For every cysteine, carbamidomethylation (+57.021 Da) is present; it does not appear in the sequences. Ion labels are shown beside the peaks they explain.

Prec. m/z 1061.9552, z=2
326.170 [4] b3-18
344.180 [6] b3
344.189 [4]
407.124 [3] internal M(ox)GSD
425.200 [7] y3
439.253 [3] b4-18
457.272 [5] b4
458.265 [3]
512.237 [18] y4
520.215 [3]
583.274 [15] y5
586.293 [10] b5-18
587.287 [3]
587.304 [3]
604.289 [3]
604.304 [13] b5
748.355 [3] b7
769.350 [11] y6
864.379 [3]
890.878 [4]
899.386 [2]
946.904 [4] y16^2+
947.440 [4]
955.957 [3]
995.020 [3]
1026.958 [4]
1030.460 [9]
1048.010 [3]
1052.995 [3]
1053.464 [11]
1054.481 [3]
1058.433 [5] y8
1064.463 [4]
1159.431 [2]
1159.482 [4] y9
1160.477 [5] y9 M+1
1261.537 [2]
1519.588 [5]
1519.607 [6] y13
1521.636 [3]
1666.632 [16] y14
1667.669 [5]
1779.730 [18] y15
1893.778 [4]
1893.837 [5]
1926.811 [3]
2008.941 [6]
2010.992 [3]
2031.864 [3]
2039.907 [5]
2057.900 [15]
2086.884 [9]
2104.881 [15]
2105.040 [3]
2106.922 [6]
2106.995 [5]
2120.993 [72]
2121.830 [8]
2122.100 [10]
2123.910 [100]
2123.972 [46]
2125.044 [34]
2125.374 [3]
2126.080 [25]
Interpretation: ETILM(ox)GSDTTCEWASDYK
Estimated probability: 0.99
Alternatives: nothing close
Calculated monoisotopic mass: 2121.8871 Da | Mass error: +4.1 ppm | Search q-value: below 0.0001 | Protein: VOC family protein (D1632_08865, A0A3M7LAD9) | Measured neutral mass: 2121.896 Da

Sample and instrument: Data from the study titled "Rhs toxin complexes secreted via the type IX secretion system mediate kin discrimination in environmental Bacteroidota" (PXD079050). Organism of origin: Chryseobacterium nematophagum. Conditions of this sample: material: culture supernatant (secreted proteins); time: overnight culture; extract: TCA precipitation. Protease: trypsin. Data were collected on timsTOF HT.